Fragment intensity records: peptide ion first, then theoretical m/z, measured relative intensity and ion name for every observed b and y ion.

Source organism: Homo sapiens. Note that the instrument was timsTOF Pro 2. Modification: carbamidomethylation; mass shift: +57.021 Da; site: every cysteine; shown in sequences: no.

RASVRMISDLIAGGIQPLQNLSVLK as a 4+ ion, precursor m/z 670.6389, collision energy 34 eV
446.297  26% <y4> / 457.787  59% <y8++> / 506.313  41% <y9++> / 508.769  89% <b9++> / 559.381  23% <y5>
565.311  100% <b10++> / 621.853  40% <b11++> / 655.396  19% <y12++> / 657.372  42% <b12++> / 673.424  35% <y6>
685.882  25% <b13++> / 701.388  14% <b6> / 714.393  20% <b14++> / 770.935  48% <b15++> / 801.483  23% <y7>
834.964  46% <b16++> / 890.022  32% <y17++> / 901.504  35% <b8> / 914.567  15% <y8> / 940.033  26% <b18++>
1011.620  70% <y9> / 1016.531  10% <b9> / 1139.678  25% <y10> / 1437.842  13% <y14>

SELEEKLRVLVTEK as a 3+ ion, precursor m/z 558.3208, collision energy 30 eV
217.082  36% <b2> / 276.155  27% <y2> / 330.166  57% <b3> / 377.203  32% <y3> / 415.219  47% <b7++>
476.271  24% <y4> / 479.308  50% <y8++> / 542.803  22% <b9++> / 543.356  57% <y9++> / 588.251  15% <b5>
589.356  24% <y5> / 599.346  48% <b10++> / 607.877  32% <y10++> / 672.398  100% <y11++> / 688.424  26% <y6>
699.404  34% <b12++> / 716.346  33% <b6> / 728.940  81% <y12++> / 763.925  54% <b13++> / 793.462  34% <y13++>
829.430  29% <b7> / 957.609  21% <y8> / 1085.704  14% <y9> / 1214.747  15% <y10>

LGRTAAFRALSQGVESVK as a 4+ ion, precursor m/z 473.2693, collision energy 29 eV
246.181  18% <y2> / 333.213  48% <y3> / 417.222  55% <y8++> / 428.262  37% <b4> / 437.256  80% <b8++>
462.256  53% <y4> / 472.775  65% <b9++> / 473.764  84% <y9++> / 499.299  55% <b5> / 529.317  87% <b10++>
561.324  83% <y5> / 570.336  41% <b6> / 572.833  100% <b11++> / 587.333  44% <y11++> / 618.346  53% <y6>
636.862  59% <b12++> / 660.867  54% <y12++> / 665.373  82% <b13++> / 717.404  30% <b7> / 746.404  45% <y7>
779.428  50% <b15++> / 833.436  38% <y8>

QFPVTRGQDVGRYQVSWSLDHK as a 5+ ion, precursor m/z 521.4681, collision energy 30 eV
284.172  35% <y2> / 399.199  19% <y3> / 512.283  9% <y4> / 515.259  32% <b9++> / 599.315  100% <y5>
631.812  20% <y10++> / 729.404  39% <b6> / 738.373  44% <y12++> / 752.886  25% <b13++> / 785.394  25% <y6>
786.426  36% <b7> / 872.426  25% <y7> / 909.450  50% <y15++> / 909.966  10% <b16++>

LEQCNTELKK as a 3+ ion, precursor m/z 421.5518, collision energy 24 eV
243.134  93% <b2> / 388.292  71% <y3> / 510.761  94% <y8++> / 517.334  43% <y4> / 531.223  47% <b4>
575.282  94% <y9++> / 618.382  85% <y5> / 732.425  100% <y6> / 875.356  75% <b7> / 892.456  65% <y7>

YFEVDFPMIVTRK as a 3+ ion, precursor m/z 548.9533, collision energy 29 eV
252.169  5% <y4++> / 311.139  37% <b2> / 404.262  69% <y3> / 422.757  44% <y7++> / 440.182  48% <b3>
496.292  56% <y8++> / 503.330  67% <y4> / 539.250  37% <b4> / 553.805  46% <y9++> / 603.339  67% <y10++>
616.414  53% <y5> / 667.860  92% <y11++> / 741.395  58% <y12++> / 747.455  57% <y6> / 801.345  31% <b6>
844.507  100% <y7> / 898.398  32% <b7> / 991.576  30% <y8> / 1029.439  29% <b8> / 1106.603  33% <y9>
1205.671  23% <y10>

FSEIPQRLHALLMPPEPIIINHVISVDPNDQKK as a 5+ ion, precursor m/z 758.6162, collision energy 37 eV
275.208  42% <y2> / 364.150  53% <b3> / 365.198  60% <y6++> / 403.266  48% <y3> / 429.727  10% <b7++>
472.246  8% <y8++> / 477.234  69% <b4> / 518.293  44% <y4> / 554.799  56% <b9++> / 574.287  30% <b5>
590.317  88% <b10++> / 632.336  41% <y5> / 646.859  44% <b11++> / 690.367  40% <y12++> / 703.401  47% <b12++>
729.389  81% <y6> / 768.921  100% <b13++> / 803.931  26% <y14++> / 817.448  40% <b14++> / 844.416  21% <y7>
860.473  36% <y15++> / 917.015  42% <y16++> / 930.495  21% <b16++> / 943.484  43% <y8> / 965.541  35% <y17++>
979.022  35% <b17++> / 1030.063  38% <y18++> / 1030.516  27% <y9> / 1078.589  29% <y19++> / 1127.115  52% <y20++>
1143.600  10% <y10> / 1192.636  52% <y21++> / 1242.669  8% <y11> / 1292.711  44% <b11> / 1405.795  28% <b12>
1493.771  30% <y13>

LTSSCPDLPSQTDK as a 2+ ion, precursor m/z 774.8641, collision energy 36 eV
549.234  55% <b5> / 675.331  42% <y6> / 788.415  48% <y7> / 1000.495  84% <y9> / 1058.482  100% <b10>
1334.589  41% <y12>

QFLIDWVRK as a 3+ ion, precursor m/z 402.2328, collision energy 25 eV
294.684  100% <y4++> / 352.198  48% <y5++> / 402.282  75% <y3> / 408.740  64% <y6++> / 465.282  62% <y7++>
588.362  62% <y4> / 703.389  75% <y5> / 803.409  6% <b6> / 816.473  96% <y6>

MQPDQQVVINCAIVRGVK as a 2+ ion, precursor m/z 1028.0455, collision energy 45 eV
558.372  100% <y5> / 671.456  55% <y6> / 827.372  96% <b7> / 1016.567  54% <y9> / 1129.651  95% <y10>

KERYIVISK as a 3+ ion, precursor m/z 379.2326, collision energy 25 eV
234.145  70% <y2> / 258.145  52% <b2> / 347.229  60% <y3> / 414.246  50% <b3> / 446.297  26% <y4>
451.777  68% <b7++> / 495.293  36% <b8++> / 504.298  100% <y8++> / 577.309  49% <b4> / 690.393  57% <b5>
789.462  38% <b6>